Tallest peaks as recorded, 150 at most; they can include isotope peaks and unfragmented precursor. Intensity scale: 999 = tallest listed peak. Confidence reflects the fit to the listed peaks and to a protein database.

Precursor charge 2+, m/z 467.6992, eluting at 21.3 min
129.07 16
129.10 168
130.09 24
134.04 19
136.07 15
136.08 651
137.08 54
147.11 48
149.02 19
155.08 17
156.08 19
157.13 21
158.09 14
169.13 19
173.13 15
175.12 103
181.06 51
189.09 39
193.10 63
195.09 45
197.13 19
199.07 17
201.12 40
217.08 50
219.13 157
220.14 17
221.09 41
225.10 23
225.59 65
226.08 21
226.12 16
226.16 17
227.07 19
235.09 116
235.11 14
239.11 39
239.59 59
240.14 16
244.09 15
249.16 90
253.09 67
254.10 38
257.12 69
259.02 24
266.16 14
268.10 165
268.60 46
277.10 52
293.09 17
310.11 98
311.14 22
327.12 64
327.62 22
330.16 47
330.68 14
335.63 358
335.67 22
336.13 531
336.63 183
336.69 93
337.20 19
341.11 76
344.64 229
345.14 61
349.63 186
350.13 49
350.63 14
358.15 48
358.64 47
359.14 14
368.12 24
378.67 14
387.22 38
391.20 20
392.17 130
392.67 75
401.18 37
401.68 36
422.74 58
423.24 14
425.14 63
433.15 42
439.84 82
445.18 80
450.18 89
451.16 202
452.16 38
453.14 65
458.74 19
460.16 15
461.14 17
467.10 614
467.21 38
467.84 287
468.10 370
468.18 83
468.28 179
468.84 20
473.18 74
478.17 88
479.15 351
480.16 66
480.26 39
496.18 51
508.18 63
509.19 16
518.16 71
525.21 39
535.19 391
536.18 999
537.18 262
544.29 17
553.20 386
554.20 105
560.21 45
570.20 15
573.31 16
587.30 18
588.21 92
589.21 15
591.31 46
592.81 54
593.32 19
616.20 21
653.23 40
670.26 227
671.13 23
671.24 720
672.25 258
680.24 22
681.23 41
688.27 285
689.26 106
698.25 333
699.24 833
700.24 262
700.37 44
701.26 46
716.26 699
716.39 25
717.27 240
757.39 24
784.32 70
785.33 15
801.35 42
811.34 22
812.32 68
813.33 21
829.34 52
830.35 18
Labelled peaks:
- y(2), 219.13
- b(2), 244.09
- b(4), 496.18
- b(5), 553.20
- b(5) 2+, 277.10
- b(6), 716.26
- b(6) 2+, 358.64
- b(7), 829.34
- y(2)-H2O, 201.12
- b(2)-H2O, 226.08
- b(2)-NH3, 227.07
- b(3)-H2O, 341.11
- b(4)-H2O, 478.17
- b(4)-NH3, 479.15
- b(4)-H2O 2+, 239.59
- b(5)-H2O, 535.19
- b(5)-NH3, 536.18
- b(5)-H2O 2+, 268.10
- b(6)-H2O, 698.25
- b(6)-NH3, 699.24
- b(6)-H2O 2+, 349.63
- b(7)-H2O, 811.34
- b(7)-NH3, 812.32
- a(4), 468.18
- a(5), 525.21
- a(6), 688.27
- a(7), 801.35
- internal-GY-CO, 193.10
- internal-HG, 195.09
- internal-GY, 221.09
- internal-DH-CO, 225.10
- internal-DH, 253.09
- internal-DHG, 310.11
- internal-HGY, 358.15
- internal-DDH, 368.12
- internal-DDHG, 425.14
- internal-DHGY, 473.18
- imm. Y, 136.08
- imm. Y M+1, 137.08
- y(2) M+1, 220.14
- b(6) 2+ M+1, 359.14
- b(4)-NH3 M+1, 480.16
- b(5)-NH3 M+1, 537.18
- b(5) M+1, 554.20
- a(6) M+1, 689.26
- b(6)-NH3 M+1, 700.24
- b(6) M+1, 717.27
- b(7)-NH3 M+1, 813.33
- b(7) M+1, 830.35
Match: QDDHGYIS
ID confidence: probable
Chemical formula: C39H55N11O16
Calculated mass: 933.3828 Da
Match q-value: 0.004
Protein's organism: Homo sapiens
Observed mass: 933.384 Da

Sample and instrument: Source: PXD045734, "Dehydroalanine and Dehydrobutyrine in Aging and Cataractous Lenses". The sample was obtained from Homo sapiens. Lens regions homogenized and split into water-soluble, urea-soluble and urea-insoluble fractions; reduced, alkylated, trypsin-digested, STAGE-tip cleaned; nanoLC C18 90-min gradient, Q Exactive Plus, data-dependent HCD MS/MS. Digested with trypsin. Fragmentation used: HCD.